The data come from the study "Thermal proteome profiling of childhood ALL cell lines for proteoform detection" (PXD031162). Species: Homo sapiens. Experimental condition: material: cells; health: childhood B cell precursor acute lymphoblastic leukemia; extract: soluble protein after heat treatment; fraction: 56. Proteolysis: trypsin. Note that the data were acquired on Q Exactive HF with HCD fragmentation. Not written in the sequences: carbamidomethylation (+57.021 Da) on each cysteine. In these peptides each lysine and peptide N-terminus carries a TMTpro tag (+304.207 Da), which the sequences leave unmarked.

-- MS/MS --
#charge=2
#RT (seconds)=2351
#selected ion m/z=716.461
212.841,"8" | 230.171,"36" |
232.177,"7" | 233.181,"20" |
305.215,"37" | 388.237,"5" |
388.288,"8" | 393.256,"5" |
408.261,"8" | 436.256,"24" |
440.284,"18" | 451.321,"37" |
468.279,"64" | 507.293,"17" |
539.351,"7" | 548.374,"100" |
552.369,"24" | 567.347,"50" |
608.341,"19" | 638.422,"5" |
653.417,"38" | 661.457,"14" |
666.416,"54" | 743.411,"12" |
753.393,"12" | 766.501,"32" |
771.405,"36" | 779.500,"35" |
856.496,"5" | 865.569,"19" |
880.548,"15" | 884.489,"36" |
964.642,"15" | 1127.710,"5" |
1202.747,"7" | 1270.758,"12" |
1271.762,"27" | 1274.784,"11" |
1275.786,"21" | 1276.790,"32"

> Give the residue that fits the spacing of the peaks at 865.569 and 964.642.
The separation is 99.073, consistent with valine (V) at residue mass 99.068.

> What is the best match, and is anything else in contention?
YVVLTTK
Reliability: 0.99

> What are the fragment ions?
{"468.279": "b1", "666.416": "b3", "567.347": "b2", "653.417": "y3", "305.215": "tag ion", "451.321": "y1", "779.500": "b4", "766.501": "y4", "552.369": "y2", "865.569": "y5", "440.284": "a1", "880.548": "b5", "964.642": "y6", "539.351": "a2", "638.422": "a3"}

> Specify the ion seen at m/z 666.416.
The annotation at m/z 666.416 is b3, which stands for the first 3 residues (YVV), charge 1+.

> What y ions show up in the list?
y1, y2, y3, y4, y5 and y6.

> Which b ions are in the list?
b1, b2, b3, b4 and b5.